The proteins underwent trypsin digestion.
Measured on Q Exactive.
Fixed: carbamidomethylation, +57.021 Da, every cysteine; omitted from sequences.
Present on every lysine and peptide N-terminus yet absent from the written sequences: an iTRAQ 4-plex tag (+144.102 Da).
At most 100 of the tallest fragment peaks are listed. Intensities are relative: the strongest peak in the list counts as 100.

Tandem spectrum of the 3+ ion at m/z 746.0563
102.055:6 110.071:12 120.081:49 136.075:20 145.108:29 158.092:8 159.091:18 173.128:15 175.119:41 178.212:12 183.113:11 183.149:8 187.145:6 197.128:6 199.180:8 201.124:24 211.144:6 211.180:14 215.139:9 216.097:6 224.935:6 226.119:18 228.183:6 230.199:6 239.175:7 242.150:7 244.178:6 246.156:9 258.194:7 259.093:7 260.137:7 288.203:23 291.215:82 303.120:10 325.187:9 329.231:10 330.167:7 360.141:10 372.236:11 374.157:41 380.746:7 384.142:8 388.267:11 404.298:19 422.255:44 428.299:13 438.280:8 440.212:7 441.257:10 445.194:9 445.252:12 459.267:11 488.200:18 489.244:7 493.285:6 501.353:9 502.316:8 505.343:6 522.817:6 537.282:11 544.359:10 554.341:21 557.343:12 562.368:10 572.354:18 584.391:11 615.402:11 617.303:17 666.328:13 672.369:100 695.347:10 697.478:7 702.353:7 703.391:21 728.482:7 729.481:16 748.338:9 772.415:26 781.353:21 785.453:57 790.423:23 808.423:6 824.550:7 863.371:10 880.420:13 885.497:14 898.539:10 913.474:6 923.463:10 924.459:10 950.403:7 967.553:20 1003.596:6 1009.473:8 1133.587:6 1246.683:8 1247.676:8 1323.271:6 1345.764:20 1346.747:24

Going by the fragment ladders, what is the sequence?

Given a precursor m/z of 746.0563 and a charge of 3+, the neutral mass equals 2235.147 Da.

The y ladder begins at 19.018 (water plus a proton) and is read from the C-terminus:
y1 291.215: +272.197 = K(+144.10)
y2 422.255: +131.040 = M
y3 537.282: +115.027 = D
y4 666.328: +129.046 = E
y5 781.353: +115.025 = D
y6 880.420: +99.067 = V
y7 1009.473: +129.053 = E
Difference between MH+ and the last y ion: 1226.68 = a gap (residues unknown)

b fragments, read from the N-terminus, starting with one proton (1.007):
b2 329.231: +328.224 = possibly A + L/I, after taking off the terminal +144.10
b3 428.299: +99.068 = V
b4 557.343: +129.044 = E
b5 672.369: +115.026 = D
b6 785.453: +113.084 = L/I
b7 898.539: +113.086 = L/I

Between the cleavages of b 898.539 and y 1009.473, by the precursor mass: 329.15 = a gap (residues unknown)

Sequence with mass gaps: <gap 328.224>VEDLL<gap 329.15>EVDEDMK. I and L are not distinguished.

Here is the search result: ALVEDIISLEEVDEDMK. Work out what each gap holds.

Gap 328.224 -> [iTRAQ4plex]-AL (328.223)
Gap 329.15 -> SLE (329.159)
Its calculated mass is 2235.144 Da, and the precursor gives 2235.147.

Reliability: 0.99
Peak identities: {"y1": 291.215, "y2": 422.255, "y3": 537.282, "y4": 666.328, "y5": 781.353, "y6": 880.420, "y7": 1009.473, "b2": 329.231, "b3": 428.299, "b4": 557.343, "b5": 672.369, "b6": 785.453, "b7": 898.539, "y3-18^2+": 260.137, "b8-18": 967.553, "int(SLE)": 330.167, "Imm-E": 102.055, "intact tag": 145.108}